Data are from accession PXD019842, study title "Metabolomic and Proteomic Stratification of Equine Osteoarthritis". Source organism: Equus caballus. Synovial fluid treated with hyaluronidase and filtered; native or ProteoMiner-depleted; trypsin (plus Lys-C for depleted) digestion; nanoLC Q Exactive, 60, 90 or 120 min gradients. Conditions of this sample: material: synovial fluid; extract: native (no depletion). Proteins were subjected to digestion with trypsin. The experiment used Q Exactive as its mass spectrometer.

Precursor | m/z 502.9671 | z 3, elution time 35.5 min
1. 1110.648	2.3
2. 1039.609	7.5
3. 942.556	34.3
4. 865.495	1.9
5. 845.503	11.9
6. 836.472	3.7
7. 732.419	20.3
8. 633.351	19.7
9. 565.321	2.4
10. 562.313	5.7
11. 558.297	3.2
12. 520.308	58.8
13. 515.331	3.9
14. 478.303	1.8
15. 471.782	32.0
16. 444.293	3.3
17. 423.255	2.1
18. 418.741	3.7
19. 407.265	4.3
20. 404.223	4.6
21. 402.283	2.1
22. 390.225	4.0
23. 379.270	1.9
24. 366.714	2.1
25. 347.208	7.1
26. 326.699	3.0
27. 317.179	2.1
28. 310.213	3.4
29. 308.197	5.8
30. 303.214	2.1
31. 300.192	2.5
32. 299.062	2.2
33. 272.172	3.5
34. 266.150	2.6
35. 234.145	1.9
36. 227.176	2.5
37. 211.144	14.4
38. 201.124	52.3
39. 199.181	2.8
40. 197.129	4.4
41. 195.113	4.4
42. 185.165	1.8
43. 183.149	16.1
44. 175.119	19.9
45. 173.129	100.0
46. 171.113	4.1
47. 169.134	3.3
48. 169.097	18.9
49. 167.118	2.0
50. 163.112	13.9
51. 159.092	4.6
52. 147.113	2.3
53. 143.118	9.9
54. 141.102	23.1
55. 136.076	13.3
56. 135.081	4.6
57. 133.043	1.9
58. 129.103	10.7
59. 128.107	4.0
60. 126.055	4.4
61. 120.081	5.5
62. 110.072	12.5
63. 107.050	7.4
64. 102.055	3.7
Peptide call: SIVPAPPLVAC[+57.0215]VKR - 99%
Molecular formula: C68H119N19O17S
Calculated mass: 1505.8752 Da
Explained intensity: 78%
Cleavages seen: 12 of 13
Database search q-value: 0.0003
Assignments: y1 = 175.119 | y2 = 303.214 | y3 = 402.283 | y4 = 562.313 | y5 = 633.351 | y5++ = 317.179 | y6 = 732.419 | y6++ = 366.714 | y7 = 845.503 | y7++ = 423.255 | y8 = 942.556 | y8++ = 471.782 | y9 = 1039.609 | y9++ = 520.308 | y10 = 1110.648 | b2 = 201.124 | b3 = 300.192 | a2 = 173.129 | internal PA-CO = 141.102 | internal VA-CO = 143.118 | internal PP-CO = 167.118 | internal PA = 169.097 | internal VP-CO = 169.134 | internal VA = 171.113 | internal PL-CO = 183.149 | internal PP = 195.113 | internal VP = 197.129 | internal PL = 211.144 | internal PAP = 266.150 | internal PPL = 308.197 | internal IVP = 310.213 | internal PPLV = 407.265 | internal PPLVA = 478.303 | imm(C(cam)) = 133.043